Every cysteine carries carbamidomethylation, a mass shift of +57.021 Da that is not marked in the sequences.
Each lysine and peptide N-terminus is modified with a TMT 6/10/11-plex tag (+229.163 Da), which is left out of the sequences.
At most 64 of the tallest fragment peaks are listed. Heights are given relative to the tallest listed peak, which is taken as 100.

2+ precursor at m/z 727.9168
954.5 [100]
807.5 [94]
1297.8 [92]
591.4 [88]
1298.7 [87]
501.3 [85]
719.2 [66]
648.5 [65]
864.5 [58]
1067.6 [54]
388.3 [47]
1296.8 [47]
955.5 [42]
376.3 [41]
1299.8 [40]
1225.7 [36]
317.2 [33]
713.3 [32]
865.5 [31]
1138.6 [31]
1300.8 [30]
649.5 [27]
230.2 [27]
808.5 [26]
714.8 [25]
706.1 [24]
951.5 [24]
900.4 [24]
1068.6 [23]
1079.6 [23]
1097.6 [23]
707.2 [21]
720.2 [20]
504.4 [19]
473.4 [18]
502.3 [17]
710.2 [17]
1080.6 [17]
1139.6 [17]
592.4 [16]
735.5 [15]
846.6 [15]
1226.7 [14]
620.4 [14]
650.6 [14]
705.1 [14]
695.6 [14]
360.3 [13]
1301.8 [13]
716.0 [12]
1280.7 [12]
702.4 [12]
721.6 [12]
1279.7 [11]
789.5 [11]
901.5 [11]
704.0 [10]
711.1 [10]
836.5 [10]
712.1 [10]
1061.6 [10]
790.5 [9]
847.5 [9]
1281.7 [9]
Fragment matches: 376.3: y1, 504.4: y2, 591.4: y3, 807.5: y5, 954.5: y6, 1067.6: y7, 1138.6: y8, 317.2: b1, 388.3: b2, 501.3: b3, 648.5: b4, 735.5: b5, 864.5: b6, 951.5: b7, 1079.6: b8, 702.4: y4-18, 789.5: y5-18, 1061.6: b8-18, 360.3: a2, 473.4: a3, 620.4: a4, 836.5: a6, 719.2: precursor-18(2+), 502.3: b3 M+1, 592.4: y3 M+1, 649.5: b4 M+1, 808.5: y5 M+1, 865.5: b6 M+1, 955.5: y6 M+1, 1068.6: y7 M+1, 1080.6: b8 M+1, 1139.6: y8 M+1
Call: SALFSESQK
Conf.: very high
Mods: only the fixed ones | Chemical formula: C59[13C]8H109N13[15N]2O20 | Calculated monoisotopic mass: 1453.8182 Da | Error: +0.6 ppm | Taxon: Homo sapiens

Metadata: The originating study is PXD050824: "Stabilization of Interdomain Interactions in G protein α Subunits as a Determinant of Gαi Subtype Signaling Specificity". This one is from Homo sapiens. Digest: trypsin. MS/MS on Orbitrap Fusion, fragmentation by CID. Low-resolution MS/MS; allow 0.5 m/z on fragment masses.